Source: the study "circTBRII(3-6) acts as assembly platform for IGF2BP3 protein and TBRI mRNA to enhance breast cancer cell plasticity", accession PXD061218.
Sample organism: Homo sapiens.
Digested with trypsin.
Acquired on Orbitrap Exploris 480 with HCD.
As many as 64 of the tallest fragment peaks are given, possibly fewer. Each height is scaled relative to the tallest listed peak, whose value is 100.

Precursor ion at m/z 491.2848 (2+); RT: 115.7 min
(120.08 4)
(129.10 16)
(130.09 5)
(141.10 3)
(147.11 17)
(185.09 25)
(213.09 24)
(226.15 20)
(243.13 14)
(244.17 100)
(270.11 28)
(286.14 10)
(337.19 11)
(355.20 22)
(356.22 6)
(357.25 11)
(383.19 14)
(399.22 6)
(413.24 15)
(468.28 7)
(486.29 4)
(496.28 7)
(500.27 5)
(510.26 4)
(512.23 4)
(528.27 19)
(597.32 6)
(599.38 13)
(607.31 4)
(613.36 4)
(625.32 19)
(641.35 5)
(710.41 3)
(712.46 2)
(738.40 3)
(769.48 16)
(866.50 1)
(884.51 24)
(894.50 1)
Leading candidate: PDGILEIPK
Certainty: confident, 99%
Other candidates: nothing close
Elemental formula: C45H76N10O14; Monoisotopic mass: 980.5542 Da; Mass error: +0.8 ppm; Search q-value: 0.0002; Precursor neutral mass: 980.555 Da; Peptide ends: one end was not made by the enzyme
Explained peaks: y(1)-H2O+ (129.10), y(1)-NH3+ (130.09), y(1)+ (147.11), a(2)+ (185.09), b(2)+ (213.09), y(2)-H2O+ (226.15), internal LE (243.13), y(2)+ (244.17), b(3)+ (270.11), internal DGI (286.14), a(4)+ (355.20), y(3)+ (357.25), b(4)+ (383.19), internal DGIL (399.22), internal GILE (413.24), y(4)-H2O+ (468.28), y(4)+ (486.29), b(5)+ (496.28), a(6)+ (597.32), y(5)+ (599.38), b(6)-H2O+ (607.31), b(6)+ (625.32), a(7)+ (710.41), y(6)+ (712.46), b(7)+ (738.40), y(7)+ (769.48), y(8)-H2O+ (866.50), y(8)+ (884.51)